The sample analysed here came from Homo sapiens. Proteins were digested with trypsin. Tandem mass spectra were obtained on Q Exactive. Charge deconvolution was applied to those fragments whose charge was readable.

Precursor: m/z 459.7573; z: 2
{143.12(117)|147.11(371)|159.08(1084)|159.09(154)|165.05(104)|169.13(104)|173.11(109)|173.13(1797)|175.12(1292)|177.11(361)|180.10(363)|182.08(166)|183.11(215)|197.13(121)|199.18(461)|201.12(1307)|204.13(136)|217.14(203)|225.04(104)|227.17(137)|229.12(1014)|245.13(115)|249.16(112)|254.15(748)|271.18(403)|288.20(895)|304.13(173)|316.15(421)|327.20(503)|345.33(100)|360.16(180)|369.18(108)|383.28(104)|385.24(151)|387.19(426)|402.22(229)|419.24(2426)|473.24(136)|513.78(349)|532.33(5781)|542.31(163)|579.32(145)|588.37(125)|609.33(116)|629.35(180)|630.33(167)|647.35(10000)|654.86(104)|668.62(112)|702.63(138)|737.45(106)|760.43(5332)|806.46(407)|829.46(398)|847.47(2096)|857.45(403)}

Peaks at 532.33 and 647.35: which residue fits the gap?
With a residue mass of 115.03, aspartate (D) matches the gap of 115.02.

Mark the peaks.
[(175.12, "y1 +R"), (288.20, "y2 +I"), (419.24, "y3 +M"), (532.33, "y4 +L"), (647.35, "y5 +D"), (760.43, "y6 +L"), (847.47, "y7 +S"), (159.08, "b2 +AS"), (387.19, "b4 +LD"), (271.18, "y2-NH3"), (402.22, "y3-NH3"), (629.35, "y5-H2O"), (630.33, "y5-NH3"), (829.46, "y7-H2O"), (254.15, "b3-H2O"), (173.13, "internal-SL-CO"), (183.11, "internal-SL-H2O"), (201.12, "internal-SL"), (217.14, "internal-LM-CO"), (229.12, "internal-LD"), (245.13, "internal-LM"), (316.15, "internal-SLD"), (360.16, "internal-DLM"), (473.24, "internal-LDLM")]

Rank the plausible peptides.
ASLDLMIR (near certain)

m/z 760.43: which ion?
m/z 760.43 represents y6, namely the last 6 residues (LDLMIR), charge 1+.